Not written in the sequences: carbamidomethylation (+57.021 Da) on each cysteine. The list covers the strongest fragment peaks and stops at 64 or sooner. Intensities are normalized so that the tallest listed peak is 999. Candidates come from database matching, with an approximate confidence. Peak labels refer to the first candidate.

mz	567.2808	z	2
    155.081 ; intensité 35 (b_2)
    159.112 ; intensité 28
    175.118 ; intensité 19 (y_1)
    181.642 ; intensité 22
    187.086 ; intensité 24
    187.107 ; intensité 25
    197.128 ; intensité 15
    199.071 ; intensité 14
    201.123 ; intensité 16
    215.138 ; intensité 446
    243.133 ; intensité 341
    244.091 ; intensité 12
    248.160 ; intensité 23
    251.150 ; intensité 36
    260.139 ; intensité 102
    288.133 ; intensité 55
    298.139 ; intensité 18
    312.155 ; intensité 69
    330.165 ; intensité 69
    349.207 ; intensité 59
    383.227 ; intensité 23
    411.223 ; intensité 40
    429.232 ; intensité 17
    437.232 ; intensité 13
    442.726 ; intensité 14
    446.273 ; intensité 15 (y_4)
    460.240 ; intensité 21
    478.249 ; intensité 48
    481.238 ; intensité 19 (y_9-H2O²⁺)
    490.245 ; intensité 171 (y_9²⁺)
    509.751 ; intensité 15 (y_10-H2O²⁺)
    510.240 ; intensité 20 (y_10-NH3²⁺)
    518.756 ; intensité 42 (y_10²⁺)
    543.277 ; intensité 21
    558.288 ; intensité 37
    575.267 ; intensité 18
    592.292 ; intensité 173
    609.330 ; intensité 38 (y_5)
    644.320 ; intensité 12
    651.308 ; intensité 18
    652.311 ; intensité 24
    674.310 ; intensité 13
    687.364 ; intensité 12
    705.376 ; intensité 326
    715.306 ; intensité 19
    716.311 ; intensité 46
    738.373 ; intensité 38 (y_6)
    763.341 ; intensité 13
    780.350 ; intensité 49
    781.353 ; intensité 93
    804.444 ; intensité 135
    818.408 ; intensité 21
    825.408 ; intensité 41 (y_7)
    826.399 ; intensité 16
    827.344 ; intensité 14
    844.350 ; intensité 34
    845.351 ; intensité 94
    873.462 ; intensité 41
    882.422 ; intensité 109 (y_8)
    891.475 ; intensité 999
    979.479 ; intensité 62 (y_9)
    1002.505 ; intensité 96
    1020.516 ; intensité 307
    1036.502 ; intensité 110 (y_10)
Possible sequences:
1. PGPGSEYSLAR - near certain, 99%
Elemental formula: C49H76N14O17
Calculated monoisotopic mass: 1132.5513 Da
Cleavages seen: 8 of 10
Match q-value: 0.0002
Neutral mass: 1132.547 Da

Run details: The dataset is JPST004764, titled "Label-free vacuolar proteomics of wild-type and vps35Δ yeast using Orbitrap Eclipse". Sample: Saccharomyces cerevisiae. Sample conditions: strain: BY4741; material: isolated vacuoles; genotype: vps35 deletion; time: stationary phase. The proteins had been digested by trypsin. Precursors were fragmented using HCD; instrument: Orbitrap Eclipse.